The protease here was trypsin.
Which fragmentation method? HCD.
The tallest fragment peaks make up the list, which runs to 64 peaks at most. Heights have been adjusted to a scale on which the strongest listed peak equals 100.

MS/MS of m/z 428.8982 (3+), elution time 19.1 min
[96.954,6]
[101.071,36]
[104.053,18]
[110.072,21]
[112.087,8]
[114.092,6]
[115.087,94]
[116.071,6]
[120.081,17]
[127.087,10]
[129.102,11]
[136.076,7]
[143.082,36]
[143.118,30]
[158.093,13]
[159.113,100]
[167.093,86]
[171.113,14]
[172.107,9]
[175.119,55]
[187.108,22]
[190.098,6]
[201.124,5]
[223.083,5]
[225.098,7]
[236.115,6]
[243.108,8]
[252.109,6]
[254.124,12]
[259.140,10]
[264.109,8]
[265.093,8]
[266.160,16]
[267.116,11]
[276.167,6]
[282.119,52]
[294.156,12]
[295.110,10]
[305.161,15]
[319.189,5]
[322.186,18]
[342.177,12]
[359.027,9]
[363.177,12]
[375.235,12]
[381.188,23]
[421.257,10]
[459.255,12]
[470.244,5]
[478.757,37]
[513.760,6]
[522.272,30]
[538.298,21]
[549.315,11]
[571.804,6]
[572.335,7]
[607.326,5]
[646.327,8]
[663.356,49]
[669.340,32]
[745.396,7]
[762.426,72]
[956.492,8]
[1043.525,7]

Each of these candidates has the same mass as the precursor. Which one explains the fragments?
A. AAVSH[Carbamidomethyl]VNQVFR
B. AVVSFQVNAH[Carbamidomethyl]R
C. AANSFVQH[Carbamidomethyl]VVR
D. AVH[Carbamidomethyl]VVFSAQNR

AAVSH[Carbamidomethyl]VNQVFR, option A. How many b and y ions match? 11 for A, 3 for B, 4 for C and 3 for D.

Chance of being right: 90%
Fragment assignments: 101.071 -> Imm-Q | 110.072 -> Imm-H | 112.087 -> Imm-R-NH3 | 115.087 -> a2 | 120.081 -> Imm-F | 143.082 -> b2 | 143.118 -> int. AV-CO | 158.093 -> y1-NH3 | 159.113 -> int. VS-CO | 171.113 -> int. AV | 175.119 -> y1 | 187.108 -> int. VS | 243.108 -> int. NQ | 254.124 -> int. SH[Carbamidomethyl]-CO | 264.109 -> int. SH[Carbamidomethyl]-H2O | 266.160 -> int. H[Carbamidomethyl]V-CO | 282.119 -> int. SH[Carbamidomethyl] | 294.156 -> int. H[Carbamidomethyl]V | 305.161 -> y2-NH3 | 322.186 -> y2 | 342.177 -> int. VNQ | 363.177 -> int. VSH[Carbamidomethyl]-H2O | 381.188 -> int. VSH[Carbamidomethyl] | 421.257 -> y3 | 470.244 -> y7-NH3^2+ | 478.757 -> y7^2+ | 513.760 -> y8-NH3^2+ | 522.272 -> y8^2+ | 549.315 -> y4 | 571.804 -> y9^2+ | 607.326 -> y10^2+ | 646.327 -> y5-NH3 | 663.356 -> y5 | 745.396 -> y6-NH3 | 762.426 -> y6